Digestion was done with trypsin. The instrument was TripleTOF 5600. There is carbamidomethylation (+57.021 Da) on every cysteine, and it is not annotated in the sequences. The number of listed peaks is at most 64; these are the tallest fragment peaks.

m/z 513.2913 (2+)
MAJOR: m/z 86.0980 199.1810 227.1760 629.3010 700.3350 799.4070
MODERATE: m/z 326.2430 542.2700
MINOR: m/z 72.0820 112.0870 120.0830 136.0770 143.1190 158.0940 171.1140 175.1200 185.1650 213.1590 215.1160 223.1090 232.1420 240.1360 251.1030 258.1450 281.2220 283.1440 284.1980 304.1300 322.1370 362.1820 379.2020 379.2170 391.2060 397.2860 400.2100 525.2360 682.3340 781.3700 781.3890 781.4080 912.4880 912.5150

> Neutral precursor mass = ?
1024.568 Da, from (m/z − 1.00728) × 2.

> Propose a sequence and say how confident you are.
LLVASYFGR - high

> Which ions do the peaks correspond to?
V immonium: 72.0820
L/I immonium: 86.0980
R-NH3 immonium: 112.0870
F immonium: 120.0830
Y immonium: 136.0770
VA-CO internal: 143.1190
y1-NH3: 158.0940
VA internal: 171.1140
y1: 175.1200
LV-CO internal: 185.1650
a2: 199.1810
LV internal: 213.1590
y2-NH3: 215.1160
SY-CO internal: 223.1090
b2: 227.1760
y2: 232.1420
SY internal: 251.1030
VAS internal: 258.1450
LVA internal: 284.1980
ASY-H2O internal: 304.1300
ASY internal: 322.1370
b3: 326.2430
y3-NH3: 362.1820
y3: 379.2020
y7-H2O(2+): 391.2060
b4: 397.2860
y7(2+): 400.2100
y4-NH3: 525.2360
y4: 542.2700
y5: 629.3010
y6-H2O: 682.3340
y6: 700.3350
y7-H2O: 781.4080
y7: 799.4070
y8: 912.4880

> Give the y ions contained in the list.
y1, y2, y3, y4, y5, y6, y7 and y8.

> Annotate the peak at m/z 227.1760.
You are looking at b2 at m/z 227.1760, which corresponds to the first 2 residues (LL), charge 1+.